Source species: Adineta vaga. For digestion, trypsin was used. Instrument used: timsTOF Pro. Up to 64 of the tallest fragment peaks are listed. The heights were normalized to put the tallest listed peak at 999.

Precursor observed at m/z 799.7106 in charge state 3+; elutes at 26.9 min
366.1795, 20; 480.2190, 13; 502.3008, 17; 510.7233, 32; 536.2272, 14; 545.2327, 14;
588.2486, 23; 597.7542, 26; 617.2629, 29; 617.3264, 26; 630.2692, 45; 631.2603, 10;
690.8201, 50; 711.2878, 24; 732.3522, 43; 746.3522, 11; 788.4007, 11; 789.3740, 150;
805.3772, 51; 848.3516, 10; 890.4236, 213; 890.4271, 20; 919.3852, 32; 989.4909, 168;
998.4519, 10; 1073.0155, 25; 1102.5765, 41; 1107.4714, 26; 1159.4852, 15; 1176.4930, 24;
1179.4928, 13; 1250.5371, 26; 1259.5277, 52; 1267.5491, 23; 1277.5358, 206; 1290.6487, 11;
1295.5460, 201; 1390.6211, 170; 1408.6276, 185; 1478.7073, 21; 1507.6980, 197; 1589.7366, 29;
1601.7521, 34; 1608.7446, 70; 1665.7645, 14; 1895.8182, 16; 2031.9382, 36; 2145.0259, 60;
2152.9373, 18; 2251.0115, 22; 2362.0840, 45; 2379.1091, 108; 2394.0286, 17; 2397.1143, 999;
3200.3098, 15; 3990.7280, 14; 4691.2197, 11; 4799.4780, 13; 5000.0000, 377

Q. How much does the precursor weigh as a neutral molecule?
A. 2396.110 Da, i.e. (m/z − 1.00728) × 3.

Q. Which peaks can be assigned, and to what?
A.
ion	m/z
precursor	2397.11
y9	890.42
b12-H2O	1277.54
b12	1295.55
b14	1507.70
b13	1408.63
b13-H2O	1390.62
y10	989.49
y8	789.37
b15	1608.74
y21	2145.03
y7	732.35
y11	1102.58
y20	2031.94
b9^2	510.72
b8	919.39
y6	617.33
b11^2	597.75
b10	1107.47
y21^2	1073.02
b6	711.29
b11-H2O	1176.49
a12	1267.55
b22	2251.01
b3	366.18
y5	502.30
b18	1895.82
b10-H2O^2	545.23
b16	1665.76
b4	480.22
y13	1290.65
b7	848.35

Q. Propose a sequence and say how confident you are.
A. DHINC[Carbamidomethyl]AHATSSTIVTGDDQGAVK
Assignment confidence: confident, 99%